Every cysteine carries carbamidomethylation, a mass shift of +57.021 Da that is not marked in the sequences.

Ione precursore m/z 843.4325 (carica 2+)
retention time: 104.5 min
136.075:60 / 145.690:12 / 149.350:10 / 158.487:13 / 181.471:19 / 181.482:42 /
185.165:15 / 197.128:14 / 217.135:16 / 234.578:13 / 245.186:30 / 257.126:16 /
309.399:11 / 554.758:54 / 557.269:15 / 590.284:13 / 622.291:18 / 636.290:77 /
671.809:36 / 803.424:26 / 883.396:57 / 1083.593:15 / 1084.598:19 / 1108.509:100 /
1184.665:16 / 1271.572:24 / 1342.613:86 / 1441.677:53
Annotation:
245.19: y2
883.40: b8
1108.51: b10
554.76: b10 2+
1271.57: b11
636.29: b11 2+
1342.61: b12
671.81: b12 2+
1441.68: b13
136.08: Y immonium
Peptide matches:
- ASVMLEHDPQYAVIL, probability 0.90
Molecular formula: C76H120N18O23S | Theoretical neutral mass: 1684.8494 Da | Error: +0.6 ppm | Share of listed intensity explained: 66% | Bond coverage: 5 of 14 | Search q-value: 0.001 | Protein: Eukaryotic translation initiation factor 5B (EIF5B, O60841) | Protein's organism: Homo sapiens | Peptide ends: one end was not made by the enzyme

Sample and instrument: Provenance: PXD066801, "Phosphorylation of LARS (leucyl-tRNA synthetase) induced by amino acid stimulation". Sample source (organism): Homo sapiens. Experimental condition: strain: HEK293T; material: cells; genotype: overexpression of FLAG-tagged LARS; extract: anti-FLAG affinity purification, in-gel digest of LARS band. The proteins had been digested by trypsin. Instrument used: Orbitrap Eclipse.